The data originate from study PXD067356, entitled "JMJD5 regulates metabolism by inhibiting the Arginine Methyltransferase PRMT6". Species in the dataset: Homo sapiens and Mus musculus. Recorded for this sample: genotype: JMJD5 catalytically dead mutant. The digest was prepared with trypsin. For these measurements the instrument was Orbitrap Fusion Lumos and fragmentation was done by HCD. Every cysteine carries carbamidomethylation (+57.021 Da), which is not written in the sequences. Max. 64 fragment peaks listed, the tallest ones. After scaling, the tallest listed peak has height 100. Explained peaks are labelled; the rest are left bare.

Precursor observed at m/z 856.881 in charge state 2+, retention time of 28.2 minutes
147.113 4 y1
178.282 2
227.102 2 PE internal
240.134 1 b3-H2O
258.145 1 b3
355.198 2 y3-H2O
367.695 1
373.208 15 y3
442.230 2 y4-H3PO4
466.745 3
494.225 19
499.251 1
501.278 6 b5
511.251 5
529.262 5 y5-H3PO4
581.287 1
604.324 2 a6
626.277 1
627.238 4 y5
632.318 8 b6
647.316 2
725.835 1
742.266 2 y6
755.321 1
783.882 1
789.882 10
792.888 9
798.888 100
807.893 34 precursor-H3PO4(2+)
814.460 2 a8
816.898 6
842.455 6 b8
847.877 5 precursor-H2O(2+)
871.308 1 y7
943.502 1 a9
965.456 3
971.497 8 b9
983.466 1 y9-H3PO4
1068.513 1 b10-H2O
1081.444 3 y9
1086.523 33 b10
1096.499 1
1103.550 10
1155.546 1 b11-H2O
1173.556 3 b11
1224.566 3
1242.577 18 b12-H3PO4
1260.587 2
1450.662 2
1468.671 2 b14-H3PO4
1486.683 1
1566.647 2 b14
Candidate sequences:
1) GSISRMPIEDSS[Phospho]PEK, 0.98
Theoretical neutral mass: 1711.7488 Da
Intensity explained: 49%
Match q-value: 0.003
Stretches of unproven order: G1-I3, S4-R5, P7-I8, P13-E14